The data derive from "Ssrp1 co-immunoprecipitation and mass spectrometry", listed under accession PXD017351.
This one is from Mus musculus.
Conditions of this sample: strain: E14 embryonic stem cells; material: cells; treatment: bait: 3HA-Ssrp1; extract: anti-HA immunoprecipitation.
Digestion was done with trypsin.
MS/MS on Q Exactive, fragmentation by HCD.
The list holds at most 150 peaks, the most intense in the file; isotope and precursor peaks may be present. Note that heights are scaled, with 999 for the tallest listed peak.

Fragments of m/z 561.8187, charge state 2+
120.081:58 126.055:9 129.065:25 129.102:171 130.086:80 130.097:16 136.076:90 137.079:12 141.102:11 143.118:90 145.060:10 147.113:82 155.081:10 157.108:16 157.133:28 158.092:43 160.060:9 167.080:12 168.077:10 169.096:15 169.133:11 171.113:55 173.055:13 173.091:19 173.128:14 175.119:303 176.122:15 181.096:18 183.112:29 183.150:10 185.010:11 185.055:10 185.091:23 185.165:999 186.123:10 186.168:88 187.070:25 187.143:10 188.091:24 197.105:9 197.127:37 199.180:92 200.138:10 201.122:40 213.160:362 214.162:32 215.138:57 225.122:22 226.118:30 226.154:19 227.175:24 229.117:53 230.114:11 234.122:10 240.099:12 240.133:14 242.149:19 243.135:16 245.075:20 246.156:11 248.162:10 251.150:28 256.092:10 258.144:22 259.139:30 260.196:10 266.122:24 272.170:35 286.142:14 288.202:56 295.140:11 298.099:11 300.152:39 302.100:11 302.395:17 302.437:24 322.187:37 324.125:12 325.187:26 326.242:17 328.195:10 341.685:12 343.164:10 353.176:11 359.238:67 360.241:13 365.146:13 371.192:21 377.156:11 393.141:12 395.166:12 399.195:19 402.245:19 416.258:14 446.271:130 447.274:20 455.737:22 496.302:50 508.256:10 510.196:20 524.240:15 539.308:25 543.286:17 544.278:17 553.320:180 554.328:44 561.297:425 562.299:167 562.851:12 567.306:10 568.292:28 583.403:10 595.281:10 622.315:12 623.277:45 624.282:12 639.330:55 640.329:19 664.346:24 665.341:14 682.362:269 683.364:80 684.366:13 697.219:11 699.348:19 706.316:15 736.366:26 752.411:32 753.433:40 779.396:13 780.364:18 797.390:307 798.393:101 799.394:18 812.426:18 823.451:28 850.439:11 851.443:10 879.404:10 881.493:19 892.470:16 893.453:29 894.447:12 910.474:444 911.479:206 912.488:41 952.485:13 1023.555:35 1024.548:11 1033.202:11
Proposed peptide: VILDEGHAIR
Reliability: 0.99
Modifications: none; Calculated mass: 1121.6193 Da; Error: +3.2 ppm; Matched intensity: 58%; Bonds covered: 9 of 9; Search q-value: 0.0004; Source protein: Helicase-like transcription factor (Hltf, Q6PCN7); Position in protein: 548-557; Precursor neutral mass: 1121.623 Da
Marked peaks: a2 185.165; y8 910.474; b2 213.160; y7 797.390; y1 175.119; y6 682.362; y8 iso1 911.479; y5 553.320; y7 iso1 798.393; IL-CO internal 199.180; a2 iso1 186.168; y6 iso1 683.364; y3 359.238; y2 288.202; LD internal 229.117; y4 496.302; y5 iso1 554.328; y1-NH3 158.092; y8 iso2 912.488; LD-CO internal 201.122; HAI internal 322.187; y9 1023.555; b2 iso1 214.162; y8-NH3 893.453; EG internal 187.070; IL internal 227.175; y6-H2O 664.346; GHA internal 266.122; y8²⁺ 455.737; DE internal 245.075; y7²⁺ 399.195; y7-NH3 780.364; y7 iso2 799.394; b3 326.242; y8-H2O 892.470; y1-H2O 157.108; y1 iso1 176.122; y6-NH3 665.341; y6 iso2 684.366; y3 iso1 360.241; EGHA internal 395.166; y6²⁺ 341.685; DEG internal 302.100